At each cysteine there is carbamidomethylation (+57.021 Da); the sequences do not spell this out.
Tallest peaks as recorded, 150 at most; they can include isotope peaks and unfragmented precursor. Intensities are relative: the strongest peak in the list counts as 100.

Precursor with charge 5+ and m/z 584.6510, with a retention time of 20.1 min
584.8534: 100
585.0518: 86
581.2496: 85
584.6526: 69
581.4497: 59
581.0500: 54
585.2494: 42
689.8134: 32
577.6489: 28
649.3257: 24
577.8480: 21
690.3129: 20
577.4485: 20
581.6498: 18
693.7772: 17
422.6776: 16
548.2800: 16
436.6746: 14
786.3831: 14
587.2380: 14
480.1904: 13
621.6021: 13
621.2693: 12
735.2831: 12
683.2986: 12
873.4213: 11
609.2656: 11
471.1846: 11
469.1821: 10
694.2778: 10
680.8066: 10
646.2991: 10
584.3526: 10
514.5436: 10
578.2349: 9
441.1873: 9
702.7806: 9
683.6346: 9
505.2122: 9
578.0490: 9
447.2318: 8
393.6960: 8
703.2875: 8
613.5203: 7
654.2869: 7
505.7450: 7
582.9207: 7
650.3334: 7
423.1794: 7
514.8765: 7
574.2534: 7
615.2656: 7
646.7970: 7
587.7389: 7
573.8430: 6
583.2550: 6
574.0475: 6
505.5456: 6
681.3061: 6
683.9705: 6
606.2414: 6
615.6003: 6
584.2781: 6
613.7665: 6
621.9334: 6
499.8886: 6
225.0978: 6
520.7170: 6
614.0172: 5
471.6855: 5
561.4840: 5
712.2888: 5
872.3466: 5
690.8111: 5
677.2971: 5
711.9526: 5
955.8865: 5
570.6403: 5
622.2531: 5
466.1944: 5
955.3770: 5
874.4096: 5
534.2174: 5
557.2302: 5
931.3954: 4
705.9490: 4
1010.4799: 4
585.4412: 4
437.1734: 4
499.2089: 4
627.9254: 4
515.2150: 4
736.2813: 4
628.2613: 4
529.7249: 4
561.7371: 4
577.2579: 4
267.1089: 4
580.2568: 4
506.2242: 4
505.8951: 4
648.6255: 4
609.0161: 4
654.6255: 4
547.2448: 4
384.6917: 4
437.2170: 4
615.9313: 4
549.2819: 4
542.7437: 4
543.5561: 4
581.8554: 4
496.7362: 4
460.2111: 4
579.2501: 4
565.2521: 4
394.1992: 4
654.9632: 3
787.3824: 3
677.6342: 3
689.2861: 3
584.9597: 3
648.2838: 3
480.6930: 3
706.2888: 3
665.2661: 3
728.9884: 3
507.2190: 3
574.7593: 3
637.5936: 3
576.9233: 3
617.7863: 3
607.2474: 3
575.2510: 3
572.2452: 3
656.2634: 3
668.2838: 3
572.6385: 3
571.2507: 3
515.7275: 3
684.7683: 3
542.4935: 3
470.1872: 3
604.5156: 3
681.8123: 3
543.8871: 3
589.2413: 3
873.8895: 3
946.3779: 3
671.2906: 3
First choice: [-17.0265]-QGYHHEHSVDSSGHSGSHHSHTTSQGR
Est. probability: 99%
Calculated monoisotopic mass: 2918.2214 Da | Protein's organism: Homo sapiens | Precursor neutral mass: 2918.219 Da | Order taken from the database: Q1-H4, S11-G13, S17-H18, S24-R27
Fragment annotation: parent^5 iso1 at 584.8534, parent^5 iso2 at 585.0518, parent-NH3^5 at 581.2496, parent^5 at 584.6526, parent-NH3^5 iso1 at 581.4497, parent-H2O^5 at 581.0500, parent^5 iso3 at 585.2494, y13++ at 689.8134, y6 at 649.3257, y13++ iso1 at 690.3129, parent-NH3^5 iso2 at 581.6498, b13-H2O++ at 693.7772, y5 at 548.2800, b7++ at 436.6746, y7 at 786.3831, b10++ at 587.2380, b8++ at 480.1904, y18+++ iso1 at 621.6021, y18+++ at 621.2693, b6 at 735.2831, y20+++ at 683.2986, y8 at 873.4213, y11-NH3++ at 609.2656, b8-H2O++ at 471.1846, b4 at 469.1821, b13-H2O++ iso1 at 694.2778, y13-H2O++ at 680.8066, y12++ at 646.2991, b14+++ at 514.5436, b10-H2O++ at 578.2349, a4 at 441.1873, b13++ at 702.7806, y20+++ iso1 at 683.6346, y4 at 447.2318, y7++ at 393.6960, b13++ iso1 at 703.2875, y19+++ at 654.2869, y9++ at 505.7450, y17+++ at 582.9207, y6 iso1 at 650.3334, b14+++ iso1 at 514.8765, y12++ iso1 at 646.7970, b10++ iso1 at 587.7389, y17+++ iso1 at 583.2550, y13-H2O++ iso1 at 681.3061, y20+++ iso2 at 683.9705, b5 at 606.2414, y18+++ iso2 at 621.9334, internal-HS at 225.0978, b9-H2O++ at 520.7170, b8-H2O++ iso1 at 471.6855, b20+++ iso1 at 712.2888, b7 at 872.3466, y13++ iso2 at 690.8111, b20+++ at 711.9526, b18++ iso1 at 955.8865, b18++ at 955.3770, y18++ at 931.3954, y9 at 1010.4799, b7++ iso1 at 437.1734, b14+++ iso2 at 515.2150, b6 iso1 at 736.2813, b9++ at 529.7249, internal-HE at 267.1089, y14+++ at 505.8951, y19+++ iso1 at 654.6255, y7-H2O++ at 384.6917, y8++ at 437.2170, y5 iso1 at 549.2819, b15+++ at 543.5561, parent-NH3^5 iso3 at 581.8554, y9-H2O++ at 496.7362, y13+++ at 460.2111, y7++ iso1 at 394.1992, y19+++ iso2 at 654.9632, y7 iso1 at 787.3824, b8++ iso1 at 480.6930, b12-H2O++ at 665.2661, y21+++ at 728.9884, y11++ at 617.7863, b5 iso1 at 607.2474, b4 iso1 at 470.1872, y13-H2O++ iso2 at 681.8123, b15+++ iso1 at 543.8871, y17++ at 873.8895, b18-H2O++ at 946.3779

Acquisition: The sample under study is from Homo sapiens. Proteins were proteolysed with trypsin. MS2 fragmentation method: HCD.